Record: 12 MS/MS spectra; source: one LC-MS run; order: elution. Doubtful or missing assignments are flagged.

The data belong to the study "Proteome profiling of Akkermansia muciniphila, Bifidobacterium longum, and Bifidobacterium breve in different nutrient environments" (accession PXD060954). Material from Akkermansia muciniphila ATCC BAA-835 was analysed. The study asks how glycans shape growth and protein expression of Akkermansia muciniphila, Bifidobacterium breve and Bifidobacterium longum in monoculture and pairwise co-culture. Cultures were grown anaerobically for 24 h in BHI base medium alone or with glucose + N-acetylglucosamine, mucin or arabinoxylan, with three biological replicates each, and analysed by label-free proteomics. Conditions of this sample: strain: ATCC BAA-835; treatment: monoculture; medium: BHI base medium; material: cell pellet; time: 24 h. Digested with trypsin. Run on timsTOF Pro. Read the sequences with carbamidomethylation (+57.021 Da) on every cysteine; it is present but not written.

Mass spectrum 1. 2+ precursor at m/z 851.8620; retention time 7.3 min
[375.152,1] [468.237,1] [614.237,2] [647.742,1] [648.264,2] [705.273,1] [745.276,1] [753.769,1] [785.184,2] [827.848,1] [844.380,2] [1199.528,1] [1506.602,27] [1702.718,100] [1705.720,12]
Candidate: PVPDSGEQSYHGCNR
Chance of being right: 60%
Fragment matches: 705.273 y12^2, 1506.602 y13, 1702.718 parent

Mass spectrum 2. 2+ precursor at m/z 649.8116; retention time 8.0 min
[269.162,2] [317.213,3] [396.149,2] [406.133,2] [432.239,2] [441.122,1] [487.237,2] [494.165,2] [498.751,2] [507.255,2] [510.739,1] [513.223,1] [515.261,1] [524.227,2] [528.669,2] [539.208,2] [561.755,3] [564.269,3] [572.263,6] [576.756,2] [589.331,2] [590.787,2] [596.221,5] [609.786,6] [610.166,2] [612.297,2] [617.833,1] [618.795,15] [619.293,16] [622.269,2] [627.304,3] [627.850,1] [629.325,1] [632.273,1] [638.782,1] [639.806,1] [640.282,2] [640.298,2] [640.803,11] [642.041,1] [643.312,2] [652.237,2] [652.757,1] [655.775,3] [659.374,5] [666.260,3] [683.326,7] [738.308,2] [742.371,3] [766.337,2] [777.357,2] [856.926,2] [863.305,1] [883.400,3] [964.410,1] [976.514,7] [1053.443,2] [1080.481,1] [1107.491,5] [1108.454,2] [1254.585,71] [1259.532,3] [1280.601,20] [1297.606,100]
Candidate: TADKAEAVGDAVK + an aluminium ion in place of three protons (+23.958 Da) (site open)
Chance of being right: 40%
Fragment matches: 317.213 y3, 513.223 y5, 576.756 b12^2, 612.297 y6, 640.803 parent-H2O^2, 683.326 y7, 883.400 y9, 964.410 b10-H2O, 1053.443 b11

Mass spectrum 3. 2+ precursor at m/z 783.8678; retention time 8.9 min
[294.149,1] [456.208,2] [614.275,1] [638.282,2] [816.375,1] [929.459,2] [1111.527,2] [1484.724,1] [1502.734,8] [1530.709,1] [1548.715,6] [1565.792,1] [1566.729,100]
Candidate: PGTAEGTTTITQDM(ox)K
Chance of being right: 90%
Fragment matches: 294.149 y2, 456.208 b5, 614.275 b7, 638.282 y5, 816.375 b9, 929.459 b10, 1111.527 y10, 1566.729 parent

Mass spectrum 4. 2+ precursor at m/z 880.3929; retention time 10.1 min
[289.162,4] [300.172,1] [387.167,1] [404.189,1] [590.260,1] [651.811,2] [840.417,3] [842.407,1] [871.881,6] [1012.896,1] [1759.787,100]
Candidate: INDDNPNHHLWN(deam)NR
Chance of being right: 85%
Fragment matches: 289.162 y2, 387.167 y3-NH3, 404.189 y3, 651.811 y10^2, 840.417 y6, 871.881 parent-NH3^2, 1759.787 parent

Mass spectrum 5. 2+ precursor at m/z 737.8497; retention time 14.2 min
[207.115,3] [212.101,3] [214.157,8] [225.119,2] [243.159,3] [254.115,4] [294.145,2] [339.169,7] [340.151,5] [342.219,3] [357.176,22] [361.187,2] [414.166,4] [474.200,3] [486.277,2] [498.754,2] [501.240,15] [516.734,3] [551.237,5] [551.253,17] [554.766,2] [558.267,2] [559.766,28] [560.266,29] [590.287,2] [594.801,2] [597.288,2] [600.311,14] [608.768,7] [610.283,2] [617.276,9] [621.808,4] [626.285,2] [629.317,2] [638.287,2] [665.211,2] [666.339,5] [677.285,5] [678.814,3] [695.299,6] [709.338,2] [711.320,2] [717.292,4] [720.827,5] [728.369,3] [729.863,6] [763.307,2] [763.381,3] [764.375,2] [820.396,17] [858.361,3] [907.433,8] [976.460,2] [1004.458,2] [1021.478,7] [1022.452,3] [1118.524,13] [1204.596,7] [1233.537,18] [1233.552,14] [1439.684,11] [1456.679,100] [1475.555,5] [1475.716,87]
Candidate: QLDPNSGYVYYR
Chance of being right: 99%
Fragment matches: 214.157 a2, 339.169 b3-H2O, 340.151 b3-NH3, 357.176 b3, 501.240 y3, 551.253 b5-NH3, 559.766 y9^2, 560.266 y9^2 13C, 600.311 y4, 608.768 y10-NH3^2, 617.276 y10^2, 695.299 b7-NH3, 763.381 y5, 820.396 y6, 858.361 b8-NH3, 907.433 y7, 1004.458 y8-NH3, 1021.478 y8, 1118.524 y9, 1233.552 y10

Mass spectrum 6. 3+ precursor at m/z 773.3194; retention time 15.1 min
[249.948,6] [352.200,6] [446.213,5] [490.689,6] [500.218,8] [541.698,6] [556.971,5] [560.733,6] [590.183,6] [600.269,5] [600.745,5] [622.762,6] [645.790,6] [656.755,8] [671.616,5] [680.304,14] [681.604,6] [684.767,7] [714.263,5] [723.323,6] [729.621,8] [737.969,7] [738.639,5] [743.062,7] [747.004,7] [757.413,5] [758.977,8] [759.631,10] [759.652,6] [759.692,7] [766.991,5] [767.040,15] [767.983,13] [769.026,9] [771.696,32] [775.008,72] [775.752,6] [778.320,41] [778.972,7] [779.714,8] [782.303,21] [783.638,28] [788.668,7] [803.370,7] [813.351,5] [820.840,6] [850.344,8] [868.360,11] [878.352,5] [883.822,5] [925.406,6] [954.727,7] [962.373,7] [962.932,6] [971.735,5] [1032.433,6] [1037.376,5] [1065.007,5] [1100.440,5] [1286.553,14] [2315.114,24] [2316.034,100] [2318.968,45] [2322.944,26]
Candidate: TLHPDNMAAGPASYGMTDTMGR with an aluminium ion in place of three protons (+23.958 Da); the site is not settled
Chance of being right: 40%
Fragment matches: 352.200 b3, 446.213 y4-H2O, 600.745 b12^2, 680.304 y6, 850.344 y8-H2O, 868.360 y8, 1032.433 b10, 1100.440 y10-H2O, 1286.553 y12

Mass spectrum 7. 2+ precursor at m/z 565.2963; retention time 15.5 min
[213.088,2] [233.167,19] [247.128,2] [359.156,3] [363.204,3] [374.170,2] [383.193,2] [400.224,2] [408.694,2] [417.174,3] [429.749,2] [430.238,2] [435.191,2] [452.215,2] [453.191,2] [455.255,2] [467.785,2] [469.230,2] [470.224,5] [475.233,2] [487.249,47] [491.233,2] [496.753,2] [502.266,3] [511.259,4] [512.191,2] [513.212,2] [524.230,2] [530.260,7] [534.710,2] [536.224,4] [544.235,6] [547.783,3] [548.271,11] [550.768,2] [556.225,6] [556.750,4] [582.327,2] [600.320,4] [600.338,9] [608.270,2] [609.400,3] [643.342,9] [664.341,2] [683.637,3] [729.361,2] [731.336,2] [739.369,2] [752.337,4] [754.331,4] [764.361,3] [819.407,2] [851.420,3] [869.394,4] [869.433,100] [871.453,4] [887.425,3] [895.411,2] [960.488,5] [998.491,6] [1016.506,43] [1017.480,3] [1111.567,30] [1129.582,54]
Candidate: LFGT(-h2o)EIPNEK
Chance of being right: 30%
Could also be: LFGTE(-h2o)IPNEK (confidence 10%)
The fragments leave the site open.
Fragment matches (best match): 213.088 int. T(-h2o)E, 233.167 a2, 383.193 int. GT(-h2o)EI, 417.174 int. FGT(-h2o)E, 470.224 y4-NH3, 487.249 y4, 502.266 a5, 530.260 b5, 582.327 y5-H2O, 600.338 y5, 643.342 b6, 851.420 y8-H2O, 869.433 y8, 998.491 y9-H2O, 1016.506 y9, 1129.582 parent

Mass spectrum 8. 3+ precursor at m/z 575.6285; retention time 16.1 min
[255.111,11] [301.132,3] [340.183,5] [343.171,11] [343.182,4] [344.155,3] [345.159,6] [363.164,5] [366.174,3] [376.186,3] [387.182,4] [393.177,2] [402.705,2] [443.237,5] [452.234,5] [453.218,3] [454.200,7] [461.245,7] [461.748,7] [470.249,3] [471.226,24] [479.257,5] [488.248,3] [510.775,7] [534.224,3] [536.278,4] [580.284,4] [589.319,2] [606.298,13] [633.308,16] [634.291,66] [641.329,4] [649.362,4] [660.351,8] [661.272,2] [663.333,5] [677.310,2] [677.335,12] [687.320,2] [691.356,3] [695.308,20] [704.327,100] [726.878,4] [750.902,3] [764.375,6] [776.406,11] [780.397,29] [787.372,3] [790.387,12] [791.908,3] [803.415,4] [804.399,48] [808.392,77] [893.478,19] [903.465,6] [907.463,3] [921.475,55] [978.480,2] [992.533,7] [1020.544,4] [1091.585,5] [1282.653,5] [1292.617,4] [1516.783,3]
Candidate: GSQAVHDLIVAYQAN(-nh3)R
Chance of being right: 60%
Could also be: GSQAVHDLIVAYQ(-nh3)ANR (confidence 10%)
The fragments leave the site open.
Fragment matches (best match): 255.111 b3-H2O, 343.171 y3, 344.155 b4, 363.164 int. AYQ, 366.174 int. HDL, 402.705 y7^2, 452.234 b9-H2O^2, 453.218 y4-H2O, 454.200 y4-NH3, 461.245 b9^2, 461.748 b9^2 13C, 471.226 y4, 479.257 int. HDLI, 510.775 b10^2, 580.284 b6, 633.308 y11-NH3^2, 634.291 y5, 691.356 y12^2, 695.308 b7, 726.878 y13^2, 780.397 a8, 787.372 y7-NH3, 790.387 b8-H2O, 804.399 y7, 808.392 b8, 893.478 a9, 903.465 b9-H2O, 921.475 b9, 1020.544 b10, 1091.585 b11, 1282.653 y11

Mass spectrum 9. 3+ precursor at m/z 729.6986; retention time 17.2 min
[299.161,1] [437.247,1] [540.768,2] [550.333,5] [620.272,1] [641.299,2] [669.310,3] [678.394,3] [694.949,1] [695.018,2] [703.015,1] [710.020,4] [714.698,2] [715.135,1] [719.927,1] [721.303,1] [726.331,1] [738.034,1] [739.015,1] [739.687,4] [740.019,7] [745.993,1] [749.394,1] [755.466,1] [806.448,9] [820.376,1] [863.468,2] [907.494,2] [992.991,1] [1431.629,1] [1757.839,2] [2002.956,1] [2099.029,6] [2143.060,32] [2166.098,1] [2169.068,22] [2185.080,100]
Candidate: AIDTLKLEGDEATGAQIVYR with an aluminium ion in place of three protons (+23.958 Da) (unlocalised)
Chance of being right: 40%
Fragment matches: 437.247 y3, 540.768 b10^2, 550.333 y4, 678.394 y5, 755.466 b7, 806.448 y7, 907.494 y8, 992.991 y18-H2O^2, 2002.956 y18, 2099.029 y19-NH3

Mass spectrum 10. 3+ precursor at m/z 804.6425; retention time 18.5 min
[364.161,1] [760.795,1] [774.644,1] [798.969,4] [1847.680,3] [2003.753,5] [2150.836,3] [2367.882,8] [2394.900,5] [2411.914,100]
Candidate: CTFGVLTEFCQHPGSCECGK with a calcium ion in place of two protons (+37.947 Da); the site is not settled
Chance of being right: 40%
Fragment matches: 364.161 y3, 798.969 parent-NH3^3, 1847.680 y15, 2003.753 y17, 2150.836 y18, 2411.914 parent

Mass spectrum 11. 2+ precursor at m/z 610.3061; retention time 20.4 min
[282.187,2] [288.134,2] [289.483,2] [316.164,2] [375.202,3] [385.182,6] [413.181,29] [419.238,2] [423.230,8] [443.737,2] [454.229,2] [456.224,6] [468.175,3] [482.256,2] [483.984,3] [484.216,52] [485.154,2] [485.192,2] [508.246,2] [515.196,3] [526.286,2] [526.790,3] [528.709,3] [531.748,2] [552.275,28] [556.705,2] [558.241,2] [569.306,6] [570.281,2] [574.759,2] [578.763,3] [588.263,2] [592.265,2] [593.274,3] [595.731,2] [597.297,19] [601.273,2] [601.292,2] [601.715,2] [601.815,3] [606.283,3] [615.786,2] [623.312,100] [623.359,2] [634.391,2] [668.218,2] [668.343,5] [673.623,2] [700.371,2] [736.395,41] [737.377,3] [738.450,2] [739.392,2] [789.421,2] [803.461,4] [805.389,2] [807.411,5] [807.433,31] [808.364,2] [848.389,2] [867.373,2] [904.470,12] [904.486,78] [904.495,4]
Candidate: (pyro)-EGFPAIAETFR
Chance of being right: 75%
Fragment matches: 288.134 a3, 316.164 int. FPA, 413.181 b4, 423.230 y3, 443.737 y8-H2O^2, 456.224 a5, 482.256 int. PAIAE, 484.216 b5, 526.286 y9^2, 552.275 y4, 569.306 a6, 597.297 b6, 601.292 parent-H2O^2, 606.283 y5-NH3, 623.312 y5, 668.343 b7, 736.395 y6, 789.421 y7-H2O, 807.433 y7, 904.486 y8

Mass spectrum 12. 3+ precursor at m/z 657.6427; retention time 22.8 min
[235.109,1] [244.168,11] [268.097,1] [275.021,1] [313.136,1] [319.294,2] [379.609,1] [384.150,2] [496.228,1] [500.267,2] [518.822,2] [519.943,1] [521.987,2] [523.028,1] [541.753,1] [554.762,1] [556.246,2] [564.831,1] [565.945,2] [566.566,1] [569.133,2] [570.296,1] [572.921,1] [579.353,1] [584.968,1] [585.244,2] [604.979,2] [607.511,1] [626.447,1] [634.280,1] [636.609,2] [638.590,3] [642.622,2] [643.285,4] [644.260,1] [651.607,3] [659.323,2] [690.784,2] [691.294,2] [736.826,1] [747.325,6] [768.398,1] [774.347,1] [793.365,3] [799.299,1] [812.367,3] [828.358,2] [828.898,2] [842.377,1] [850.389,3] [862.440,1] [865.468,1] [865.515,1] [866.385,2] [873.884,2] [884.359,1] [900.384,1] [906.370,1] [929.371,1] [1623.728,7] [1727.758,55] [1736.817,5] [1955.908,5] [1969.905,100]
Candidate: unidentified